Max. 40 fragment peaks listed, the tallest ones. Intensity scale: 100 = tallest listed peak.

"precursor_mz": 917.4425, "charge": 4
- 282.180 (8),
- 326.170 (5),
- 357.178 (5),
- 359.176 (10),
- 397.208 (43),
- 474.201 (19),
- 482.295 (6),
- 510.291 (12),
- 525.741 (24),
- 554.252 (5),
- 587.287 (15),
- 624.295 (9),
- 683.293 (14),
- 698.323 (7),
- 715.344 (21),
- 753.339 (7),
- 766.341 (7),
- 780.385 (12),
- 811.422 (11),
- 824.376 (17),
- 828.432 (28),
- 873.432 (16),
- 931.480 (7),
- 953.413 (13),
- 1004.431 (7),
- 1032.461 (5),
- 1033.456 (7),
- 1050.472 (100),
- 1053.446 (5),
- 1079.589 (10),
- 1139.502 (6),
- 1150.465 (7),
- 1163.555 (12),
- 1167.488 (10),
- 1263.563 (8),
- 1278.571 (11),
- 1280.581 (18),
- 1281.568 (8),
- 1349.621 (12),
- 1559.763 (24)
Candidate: NMLDIQIPLDNNETYGYLPLADLPEAEYNAEK [90%]
Chemical formula: C163H248N38O56S
Calculated mass: 3665.7447 Da
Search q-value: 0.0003
Protein: Uncharacterized protein (PBR_2624, D8DYX9)
Taxon: Segatella baroniae
Neutral mass: 3665.741 Da
Residues the ladder does not order: N1-L3, P8-L18, P19-L20, Y28-K32
Peak labels:
282.180: internal-PLA
326.170: internal-PLD
357.178: internal-DIQ
359.176: b3+
397.208: internal-PLAD
474.201: b4+
510.291: internal-PLADL
525.741: y9++
554.252: internal-PLDNN
587.287: b5+
624.295: y5+
698.323: b6-NH3+
715.344: b6+
753.339: y6+
780.385: y14++
824.376: y7+
828.432: b7+
953.413: y8+
1032.461: y9-H2O+
1033.456: y9-NH3+
1050.472: y9+
1163.555: y10+
1278.571: y11+
1349.621: y12+
1559.763: y14+

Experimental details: Sample from Segatella baroniae B14. Conditions of this sample: strain: B14; material: cells; medium: M2-B. Enzyme used for proteolysis: trypsin. Fragmentation: HCD; instrument: Q Exactive HF.